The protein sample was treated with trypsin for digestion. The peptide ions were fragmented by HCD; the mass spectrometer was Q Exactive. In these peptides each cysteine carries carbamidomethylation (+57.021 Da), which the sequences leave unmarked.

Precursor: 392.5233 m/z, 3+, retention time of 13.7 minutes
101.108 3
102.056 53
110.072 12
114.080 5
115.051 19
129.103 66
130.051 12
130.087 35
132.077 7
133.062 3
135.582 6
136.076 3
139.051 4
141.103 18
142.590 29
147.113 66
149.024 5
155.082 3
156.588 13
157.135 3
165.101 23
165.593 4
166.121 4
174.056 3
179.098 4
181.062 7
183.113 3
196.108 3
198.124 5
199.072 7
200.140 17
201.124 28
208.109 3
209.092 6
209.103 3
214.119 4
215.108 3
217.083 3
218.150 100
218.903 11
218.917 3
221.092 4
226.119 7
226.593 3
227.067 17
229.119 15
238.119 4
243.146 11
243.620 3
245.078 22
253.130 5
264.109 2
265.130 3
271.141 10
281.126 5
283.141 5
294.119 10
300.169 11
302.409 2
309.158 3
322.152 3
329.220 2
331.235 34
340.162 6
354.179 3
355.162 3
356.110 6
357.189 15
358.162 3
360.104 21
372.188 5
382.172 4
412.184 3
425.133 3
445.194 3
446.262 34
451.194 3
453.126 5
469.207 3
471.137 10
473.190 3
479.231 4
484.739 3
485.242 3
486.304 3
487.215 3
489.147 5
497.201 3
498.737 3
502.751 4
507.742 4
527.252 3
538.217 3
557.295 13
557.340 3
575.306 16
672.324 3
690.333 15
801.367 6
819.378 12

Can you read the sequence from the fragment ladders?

Precursor m/z = 392.5233, charge = 3+, neutral mass = 1174.548 Da.

y ladder as read from the C-terminus, with water plus a proton (19.018) as the base:
y1 147.113: +128.095 = K
y2 218.150: +71.037 = A
y3 331.235: +113.085 = L/I
y4 446.262: +115.027 = D
y5 575.306: +129.044 = E
y6 690.333: +115.027 = D
y7 819.378: +129.045 = E
The last y ion falls 356.18 short of MH+, which corresponds to a gap (residues unknown)

Combined: {356.18}EDEDLAK. These steps give only the mass of each gap. Mass does not tell L from I, so L stands for either.

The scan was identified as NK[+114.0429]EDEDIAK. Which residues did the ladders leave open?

356.18 = NK[+114.0429] (calculated 356.181)
The whole peptide comes to 1174.547 Da, against 1174.548 measured.

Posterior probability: 99%
Ion assignments: 147.113 y1+, 218.150 y2+, 331.235 y3+, 166.121 y3++, 446.262 y4+, 575.306 y5+, 690.333 y6+, 819.378 y7+, 357.189 b2+, 179.098 b2++, 243.620 b3++, 129.103 y1-H2O+, 130.087 y1-NH3+, 200.140 y2-H2O+, 201.124 y2-NH3+, 557.295 y5-H2O+, 672.324 y6-H2O+, 801.367 y7-H2O+, 340.162 b2-NH3+, 469.207 b3-NH3+, 358.162 int EDI, 360.104 int DED, 473.190 int DEDI, 487.215 int K[+114.0429]ED, 489.147 int EDED, 101.108 imm(K), 102.056 imm(E)